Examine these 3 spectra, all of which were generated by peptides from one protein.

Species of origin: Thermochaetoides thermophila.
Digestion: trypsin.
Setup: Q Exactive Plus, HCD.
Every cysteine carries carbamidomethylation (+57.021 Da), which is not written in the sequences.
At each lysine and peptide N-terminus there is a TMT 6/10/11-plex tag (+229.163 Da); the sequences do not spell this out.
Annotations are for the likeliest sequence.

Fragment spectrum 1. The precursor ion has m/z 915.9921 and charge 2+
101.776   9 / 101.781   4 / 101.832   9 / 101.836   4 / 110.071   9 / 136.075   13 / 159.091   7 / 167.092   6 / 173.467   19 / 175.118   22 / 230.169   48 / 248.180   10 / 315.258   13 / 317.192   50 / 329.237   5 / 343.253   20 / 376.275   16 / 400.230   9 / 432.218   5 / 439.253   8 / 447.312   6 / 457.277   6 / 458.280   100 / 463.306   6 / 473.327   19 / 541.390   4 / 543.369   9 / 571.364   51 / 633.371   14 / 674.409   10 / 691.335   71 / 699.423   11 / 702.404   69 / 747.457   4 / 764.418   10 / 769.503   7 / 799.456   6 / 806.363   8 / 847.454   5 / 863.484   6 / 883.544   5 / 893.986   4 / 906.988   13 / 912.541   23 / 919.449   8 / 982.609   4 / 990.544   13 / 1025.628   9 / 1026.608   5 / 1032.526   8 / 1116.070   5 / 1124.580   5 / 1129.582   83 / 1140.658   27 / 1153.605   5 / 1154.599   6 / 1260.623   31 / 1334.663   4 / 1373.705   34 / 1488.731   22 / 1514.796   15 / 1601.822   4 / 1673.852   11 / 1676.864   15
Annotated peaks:
175.118	y1
317.192	y3
432.218	y4
691.335	y7
806.363	y8
919.449	y9
1032.526	y10
1129.582	y11
1260.623	y12
1373.705	y13
1488.731	y14
343.253	b1
458.280	b2
571.364	b3
702.404	b4
799.456	b5
912.541	b6
1025.628	b7
1140.658	b8
1514.796	b12
315.258	a1
543.369	a3
674.409	a4
906.988	p-H2O++
439.253	int(PLLD)
230.169	tag ion
Interpretation: LDIMPLLDSATDAAR, 99%

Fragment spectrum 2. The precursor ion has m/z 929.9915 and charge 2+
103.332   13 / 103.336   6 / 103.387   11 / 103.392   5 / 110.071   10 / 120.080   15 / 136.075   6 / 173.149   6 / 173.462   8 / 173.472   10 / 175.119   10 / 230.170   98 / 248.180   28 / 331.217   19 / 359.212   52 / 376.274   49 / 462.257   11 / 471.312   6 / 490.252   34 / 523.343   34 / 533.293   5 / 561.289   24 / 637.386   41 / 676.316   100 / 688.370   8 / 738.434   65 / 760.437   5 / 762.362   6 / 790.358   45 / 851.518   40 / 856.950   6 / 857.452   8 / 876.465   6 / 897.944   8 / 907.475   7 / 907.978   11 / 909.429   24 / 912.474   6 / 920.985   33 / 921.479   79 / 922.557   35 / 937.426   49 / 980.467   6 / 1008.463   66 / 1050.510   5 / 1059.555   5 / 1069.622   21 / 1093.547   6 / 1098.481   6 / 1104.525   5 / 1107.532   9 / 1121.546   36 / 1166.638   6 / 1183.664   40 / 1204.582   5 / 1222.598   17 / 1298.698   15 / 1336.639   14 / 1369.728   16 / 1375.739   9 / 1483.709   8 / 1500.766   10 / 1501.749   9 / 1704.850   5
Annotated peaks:
376.274	y1
523.343	y2
637.386	y3
738.434	y4
851.518	y5
922.557	y6
1069.622	y7
1183.664	y8
1298.698	y9
1369.728	y10
1500.766	y11
359.212	b1
490.252	b2
561.289	b3
676.316	b4
790.358	b5
937.426	b6
1008.463	b7
1121.546	b8
1222.598	b9
1336.639	b10
1483.709	b11
1166.638	y8-NH3
1104.525	b8-NH3
1204.582	b9-H2O
331.217	a1
462.257	a2
533.293	a3
762.362	a5
909.429	a6
980.467	a7
1093.547	a8
920.985	p-H2O++
921.479	p-NH3++
120.080	Imm-F
230.170	tag ion
Interpretation: EMADNFALTNFK, 99%

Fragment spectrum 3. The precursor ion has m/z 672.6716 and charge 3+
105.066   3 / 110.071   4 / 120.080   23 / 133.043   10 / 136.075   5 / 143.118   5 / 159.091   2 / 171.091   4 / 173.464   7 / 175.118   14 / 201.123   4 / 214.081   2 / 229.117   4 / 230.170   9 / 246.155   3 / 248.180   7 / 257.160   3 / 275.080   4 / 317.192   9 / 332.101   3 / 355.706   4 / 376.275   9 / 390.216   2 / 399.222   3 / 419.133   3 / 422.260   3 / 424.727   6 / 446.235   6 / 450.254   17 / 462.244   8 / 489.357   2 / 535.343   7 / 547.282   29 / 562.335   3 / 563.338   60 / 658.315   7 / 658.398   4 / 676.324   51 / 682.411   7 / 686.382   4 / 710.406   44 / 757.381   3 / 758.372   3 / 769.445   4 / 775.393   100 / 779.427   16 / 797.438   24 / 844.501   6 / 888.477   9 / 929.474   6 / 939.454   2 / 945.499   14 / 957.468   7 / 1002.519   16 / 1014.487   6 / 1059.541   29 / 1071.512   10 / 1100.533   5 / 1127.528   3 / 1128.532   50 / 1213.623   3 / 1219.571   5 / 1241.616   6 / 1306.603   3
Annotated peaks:
175.118	y1
246.155	y2
317.192	y3
446.235	y4
547.282	y5
676.324	y6
775.393	y7
888.477	y8
945.499	y9
1002.519	y10
1059.541	y11
1219.571	y12
1306.603	y13
450.254	b2
563.338	b3
710.406	b4
797.438	b5
957.468	b6
1014.487	b7
1071.512	b8
1128.532	b9
1241.616	b10
658.315	y6-H2O
757.381	y7-H2O
758.372	y7-NH3
779.427	b5-H2O
939.454	b6-H2O
422.260	a2
535.343	a3
682.411	a4
769.445	a5
929.474	a6
1100.533	a9
1213.623	a10
201.123	int(VE-CO)
229.117	int(VE)
275.080	int(CGG)
332.101	int(CGGG)
399.222	int(GIVE)
120.080	Imm-F
133.043	Imm-C(cam)
136.075	Imm-Y
230.170	tag ion
Interpretation: GYIFSCGGGIVETEAAR, 99%

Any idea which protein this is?
Pentafunctional AROM polypeptide (CTHT_0008860, G0S061, Chaetomium thermophilum).